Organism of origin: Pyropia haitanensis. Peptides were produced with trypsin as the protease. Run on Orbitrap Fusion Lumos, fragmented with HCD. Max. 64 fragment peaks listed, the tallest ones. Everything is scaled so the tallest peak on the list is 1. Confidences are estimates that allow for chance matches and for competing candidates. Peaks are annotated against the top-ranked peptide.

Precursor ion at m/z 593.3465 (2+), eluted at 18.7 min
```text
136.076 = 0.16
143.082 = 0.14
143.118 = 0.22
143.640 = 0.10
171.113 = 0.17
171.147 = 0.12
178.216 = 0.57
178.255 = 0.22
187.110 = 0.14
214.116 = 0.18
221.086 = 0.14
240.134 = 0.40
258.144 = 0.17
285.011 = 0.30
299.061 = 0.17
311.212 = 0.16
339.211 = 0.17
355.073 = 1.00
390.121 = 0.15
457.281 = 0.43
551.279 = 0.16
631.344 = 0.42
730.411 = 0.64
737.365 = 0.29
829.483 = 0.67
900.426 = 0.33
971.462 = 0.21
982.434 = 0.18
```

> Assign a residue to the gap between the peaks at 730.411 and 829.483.
Observed 99.072, residue mass 99.068, matched to valine (V).

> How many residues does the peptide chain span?
Its length is 13 residues.

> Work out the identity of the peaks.
  829.483 y(9)
  730.411 y(8)
  457.281 y(5)
  631.344 y(7)
  240.134 b(3)-H2O
  143.118 a(2)
  171.113 b(2)
  258.144 b(3)
  187.110 y(2)-NH3

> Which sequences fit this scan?
VASVVVSSPGVGK - firm, 99%